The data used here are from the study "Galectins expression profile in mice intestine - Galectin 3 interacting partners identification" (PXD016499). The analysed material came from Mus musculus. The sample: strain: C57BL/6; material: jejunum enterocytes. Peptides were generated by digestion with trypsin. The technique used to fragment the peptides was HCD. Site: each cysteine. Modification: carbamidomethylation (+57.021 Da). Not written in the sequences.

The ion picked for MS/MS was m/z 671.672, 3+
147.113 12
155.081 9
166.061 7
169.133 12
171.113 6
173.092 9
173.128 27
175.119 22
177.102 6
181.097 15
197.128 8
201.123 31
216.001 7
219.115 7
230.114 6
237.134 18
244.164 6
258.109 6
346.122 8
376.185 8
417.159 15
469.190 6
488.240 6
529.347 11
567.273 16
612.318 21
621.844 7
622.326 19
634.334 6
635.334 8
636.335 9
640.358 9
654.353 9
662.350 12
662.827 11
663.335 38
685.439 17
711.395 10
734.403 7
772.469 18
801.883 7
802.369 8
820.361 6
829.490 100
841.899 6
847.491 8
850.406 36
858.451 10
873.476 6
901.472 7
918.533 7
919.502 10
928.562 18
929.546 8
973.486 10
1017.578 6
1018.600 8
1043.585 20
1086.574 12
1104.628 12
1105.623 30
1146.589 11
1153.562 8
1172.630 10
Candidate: SIIPGSAAYHN[Deamidated]GQIQVNDK
Match probability: 0.80
What each peak is: 850.406: y16²⁺, 201.123: b2, 173.128: a2, 567.273: y16³⁺, 147.113: y1, 376.185: y3, 1153.562: y10, 801.883: y15²⁺, 901.472: y8, 841.899: y16-NH3²⁺